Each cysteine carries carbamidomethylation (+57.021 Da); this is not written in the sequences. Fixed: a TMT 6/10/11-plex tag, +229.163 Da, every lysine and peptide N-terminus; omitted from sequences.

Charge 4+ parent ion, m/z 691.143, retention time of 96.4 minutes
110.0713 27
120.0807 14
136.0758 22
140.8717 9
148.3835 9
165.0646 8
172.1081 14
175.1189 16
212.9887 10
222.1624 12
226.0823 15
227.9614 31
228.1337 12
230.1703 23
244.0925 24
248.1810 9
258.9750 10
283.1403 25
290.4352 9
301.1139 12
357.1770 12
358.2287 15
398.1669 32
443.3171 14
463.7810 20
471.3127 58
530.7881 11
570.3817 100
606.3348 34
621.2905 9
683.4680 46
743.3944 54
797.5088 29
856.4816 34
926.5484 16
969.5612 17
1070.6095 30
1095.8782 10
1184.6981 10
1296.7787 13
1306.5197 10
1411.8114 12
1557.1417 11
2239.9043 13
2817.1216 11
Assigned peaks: 110.0713 immonium H | 120.0807 immonium F | 175.1189 y1 | 226.0823 NE-H2O internal | 228.1337 IN internal | 230.1703 cleaved tag | 244.0925 NE internal | 283.1403 PGQ internal | 301.1139 GQD internal | 357.1770 INE internal | 358.2287 b1 | 398.1669 PGQD internal | 443.3171 a2 | 471.3127 b2 | 570.3817 b3 | 606.3348 y5 | 683.4680 b4 | 743.3944 y6 | 797.5088 b5 | 856.4816 y7 | 926.5484 b6 | 969.5612 y8 | 1070.6095 y9 | 1296.7787 y11 | 1411.8114 y12
Call: QIVINEAAPGQDLLTLLHGVQFR (confidence 99%)
Chemical formula: C122[13C]4H206N33[15N]O35; Matched intensity: 73%; Protein: Terribly reduced optic lobes, isoform BD (trol, A0ACD4DAU3); Organism: Drosophila melanogaster

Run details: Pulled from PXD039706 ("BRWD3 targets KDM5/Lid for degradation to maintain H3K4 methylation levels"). The sample material stems from Drosophila melanogaster. Sample conditions: material: embryos; time: 18-24 h after egg laying; extract: anti-HA immunoprecipitation; mixed conditions: BRWD3-HA IP and Oregon-R control IP, 3 replicates each. Digestion protease: trypsin. Fragmentation by HCD; spectra measured on Orbitrap Fusion.